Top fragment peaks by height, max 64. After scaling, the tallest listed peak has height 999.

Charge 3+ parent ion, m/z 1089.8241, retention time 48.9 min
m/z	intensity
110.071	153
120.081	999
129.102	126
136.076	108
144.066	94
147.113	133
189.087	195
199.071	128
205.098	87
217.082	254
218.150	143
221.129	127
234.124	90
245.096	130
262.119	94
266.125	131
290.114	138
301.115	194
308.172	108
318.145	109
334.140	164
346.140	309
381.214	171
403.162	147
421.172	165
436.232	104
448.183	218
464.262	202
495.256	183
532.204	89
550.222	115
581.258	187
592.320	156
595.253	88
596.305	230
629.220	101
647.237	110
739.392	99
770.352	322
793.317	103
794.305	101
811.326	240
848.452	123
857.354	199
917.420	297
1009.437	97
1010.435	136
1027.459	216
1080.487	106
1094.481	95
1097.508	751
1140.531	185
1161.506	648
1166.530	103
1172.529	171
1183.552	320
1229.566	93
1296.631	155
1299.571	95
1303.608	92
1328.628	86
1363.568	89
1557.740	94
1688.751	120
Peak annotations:
147.113  y1
218.150  y2
381.214  y3
495.256  y4
596.305  y5
770.352  y6
917.420  y7
1161.506  y9
581.258  y9++
1363.568  y11
1009.437  y16++
1094.481  y18++
1172.529  y20++
217.082  b2
421.172  b4
811.326  b7
129.102  y1-H2O
1097.508  y9-CH4SO
1299.571  y11-CH4SO
1140.531  y20-CH4SO++
199.071  b2-H2O
346.140  b3-H2O
403.162  b4-H2O
532.204  b5-H2O
647.237  b6-NH3
793.317  b7-H2O
794.305  b7-NH3
189.087  a2
205.098  internal FG
234.124  internal NF-CO
245.096  internal PM(ox)
262.119  internal NF
266.125  internal HQ
301.115  internal GEN
308.172  internal GIH
334.140  internal FGE
436.232  internal GIHQ
448.183  internal FGEN
110.071  H immonium
120.081  F immonium
136.076  Y immonium
Peptide: DTFGENFIGVGIHQFNQSDPM(ox)FC(pam)TNYAK
Est. probability: 85%
Formula: C145H207N37O46S2; Monoisotopic mass: 3266.4437 Da; Precursor error: +2.1 ppm; Share of listed intensity explained: 73%; Cleavages seen: 15 of 27; Measured neutral mass: 3266.450 Da; Order not fixed by the main ion series: D1-T2, F3-G4, E5-F7, G9-V10, G11-I12, H13-Q17, S18-D19, P20-M21

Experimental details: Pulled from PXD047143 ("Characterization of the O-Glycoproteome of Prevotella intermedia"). The sample under study is from Prevotella intermedia ATCC 25611 = DSM 20706. The sample: strain: ATCC 25611. The peptides result from digestion with trypsin. The mass spectrometer was Orbitrap Fusion Lumos.